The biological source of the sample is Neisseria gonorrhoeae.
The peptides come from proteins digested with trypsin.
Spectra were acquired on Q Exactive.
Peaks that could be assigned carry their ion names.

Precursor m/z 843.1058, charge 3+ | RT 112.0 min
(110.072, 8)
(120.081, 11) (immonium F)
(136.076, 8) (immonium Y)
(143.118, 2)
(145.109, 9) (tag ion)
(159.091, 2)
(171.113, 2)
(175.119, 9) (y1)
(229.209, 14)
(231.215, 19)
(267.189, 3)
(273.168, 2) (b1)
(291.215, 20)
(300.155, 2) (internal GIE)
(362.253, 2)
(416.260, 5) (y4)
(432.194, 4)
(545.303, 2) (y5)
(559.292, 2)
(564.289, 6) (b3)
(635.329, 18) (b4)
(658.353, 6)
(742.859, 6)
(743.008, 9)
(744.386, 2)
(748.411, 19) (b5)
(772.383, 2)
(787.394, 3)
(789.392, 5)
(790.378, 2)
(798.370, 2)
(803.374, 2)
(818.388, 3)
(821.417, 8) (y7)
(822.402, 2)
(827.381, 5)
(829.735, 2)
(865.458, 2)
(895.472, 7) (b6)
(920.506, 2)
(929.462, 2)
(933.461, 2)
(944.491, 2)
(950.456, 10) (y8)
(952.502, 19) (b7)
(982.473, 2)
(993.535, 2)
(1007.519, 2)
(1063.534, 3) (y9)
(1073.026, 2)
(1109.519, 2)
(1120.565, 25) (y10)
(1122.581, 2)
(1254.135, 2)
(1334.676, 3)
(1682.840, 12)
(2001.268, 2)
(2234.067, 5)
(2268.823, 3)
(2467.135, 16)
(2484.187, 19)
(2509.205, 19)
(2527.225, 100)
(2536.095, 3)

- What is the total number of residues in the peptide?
  Length: 21 residues.

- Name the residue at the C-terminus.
  Arginine, R.

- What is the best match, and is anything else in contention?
  (itraq4)-QYQALFGIENVGLEFEEGALR
Posterior probability: 0.99

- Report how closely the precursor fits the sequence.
  The deviation from the calculated m/z of 843.1032 is +3.1 ppm.